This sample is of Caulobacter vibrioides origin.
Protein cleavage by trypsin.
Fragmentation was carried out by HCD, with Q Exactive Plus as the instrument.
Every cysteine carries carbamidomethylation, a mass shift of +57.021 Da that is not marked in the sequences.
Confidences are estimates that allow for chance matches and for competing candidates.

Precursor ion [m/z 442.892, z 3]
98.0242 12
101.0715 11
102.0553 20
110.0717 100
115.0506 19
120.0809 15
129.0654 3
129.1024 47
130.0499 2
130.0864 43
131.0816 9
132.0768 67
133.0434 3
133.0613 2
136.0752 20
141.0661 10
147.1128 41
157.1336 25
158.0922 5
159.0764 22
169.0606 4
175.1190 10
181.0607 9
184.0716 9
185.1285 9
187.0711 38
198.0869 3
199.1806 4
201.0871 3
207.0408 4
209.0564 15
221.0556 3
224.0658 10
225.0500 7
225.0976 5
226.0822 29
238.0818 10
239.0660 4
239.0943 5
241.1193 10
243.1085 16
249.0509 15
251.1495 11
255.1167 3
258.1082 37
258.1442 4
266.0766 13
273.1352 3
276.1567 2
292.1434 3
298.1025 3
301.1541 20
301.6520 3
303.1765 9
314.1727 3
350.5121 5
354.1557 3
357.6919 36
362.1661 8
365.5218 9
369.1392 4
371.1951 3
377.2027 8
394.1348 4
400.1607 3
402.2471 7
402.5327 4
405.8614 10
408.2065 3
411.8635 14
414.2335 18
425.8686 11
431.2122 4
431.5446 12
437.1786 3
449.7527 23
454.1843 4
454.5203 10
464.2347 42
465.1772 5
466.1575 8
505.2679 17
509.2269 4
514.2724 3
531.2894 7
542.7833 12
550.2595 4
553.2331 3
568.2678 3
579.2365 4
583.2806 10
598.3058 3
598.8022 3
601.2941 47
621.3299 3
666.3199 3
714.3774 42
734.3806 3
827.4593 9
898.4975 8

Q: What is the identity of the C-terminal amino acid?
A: Residue: lysine (K).

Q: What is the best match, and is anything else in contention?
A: NQGEAILHSTEK
P(correct): 99%

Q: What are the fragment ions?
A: immonium Q 101.0715, immonium E 102.0553, immonium H 110.0717, y1-H2O 129.1024, y1-NH3 130.0864, y1 147.1128, int AI-CO 157.1336, int GE-H2O 169.0606, int AI 185.1285, int GE 187.0711, int EA 201.0871, b2-H2O 225.0976, b2-NH3 226.0822, b2 243.1085, int LH 251.1495, int GEA 258.1082, y2-H2O 258.1442, y2 276.1567, y5-H2O 2+ 292.1434, y5 2+ 301.1541, int EAI 314.1727, y6 2+ 357.6919, int GEAI 371.1951, y3 377.2027, y7 2+ 414.2335, y8 2+ 449.7527, y4 464.2347, y9-H2O 2+ 505.2679, y9 2+ 514.2724, y10 2+ 542.7833, y5-H2O 583.2806, y11-NH3 2+ 598.3058, y11-NH3 2+ 13C 598.8022, y5 601.2941, y6 714.3774, y7 827.4593, y8 898.4975
Another precursor seems to contribute: SAEHQIEEVGAR, 3+, precursor 442.55. Ions: b2 159.0764, y1 175.1190, y3 303.1765, y4 402.2471, y5 531.2894, b5 553.2331, b6 666.3199